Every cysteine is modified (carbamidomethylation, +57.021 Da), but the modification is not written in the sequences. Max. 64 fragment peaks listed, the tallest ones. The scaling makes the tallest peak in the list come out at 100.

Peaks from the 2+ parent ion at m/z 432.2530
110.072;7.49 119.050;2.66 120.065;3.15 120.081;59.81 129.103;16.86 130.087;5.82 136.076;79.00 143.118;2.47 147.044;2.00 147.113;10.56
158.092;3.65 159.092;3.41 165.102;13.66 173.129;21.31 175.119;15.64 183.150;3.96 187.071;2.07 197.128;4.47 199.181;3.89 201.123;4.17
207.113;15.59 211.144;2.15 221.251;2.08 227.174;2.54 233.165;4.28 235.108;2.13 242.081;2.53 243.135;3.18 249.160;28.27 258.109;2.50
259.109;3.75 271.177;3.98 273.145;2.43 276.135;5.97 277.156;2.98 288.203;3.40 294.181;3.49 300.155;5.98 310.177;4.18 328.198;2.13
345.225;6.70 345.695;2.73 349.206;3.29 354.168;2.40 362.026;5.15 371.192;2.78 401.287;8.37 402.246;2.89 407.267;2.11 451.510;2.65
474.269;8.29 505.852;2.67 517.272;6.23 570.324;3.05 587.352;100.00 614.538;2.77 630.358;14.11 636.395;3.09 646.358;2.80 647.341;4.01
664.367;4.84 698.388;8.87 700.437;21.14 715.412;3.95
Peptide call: KAQEFIK
P(correct): 65%
Next best: KAQEIFK 15%; none of these 20%
Observed mass: 862.491 Da
Fragment matches, taking the likeliest candidate:
| m/z | ion |
|---|---|
| 120.081 | immonium F |
| 129.103 | y1-H2O+ |
| 130.087 | y1-NH3+ |
| 147.113 | y1+ |
| 328.198 | b3+ |
| 407.267 | y3+ |
| 646.358 | y5-H2O+ |
| 647.341 | y5-NH3+ |
| 664.367 | y5+ |

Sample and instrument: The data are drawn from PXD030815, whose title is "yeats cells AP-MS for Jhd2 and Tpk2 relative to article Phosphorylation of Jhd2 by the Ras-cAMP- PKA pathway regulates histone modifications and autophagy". The sample was taken from Saccharomyces cerevisiae. The digestion used trypsin. Acquisition details: instrument Q Exactive HF, fragmentation HCD.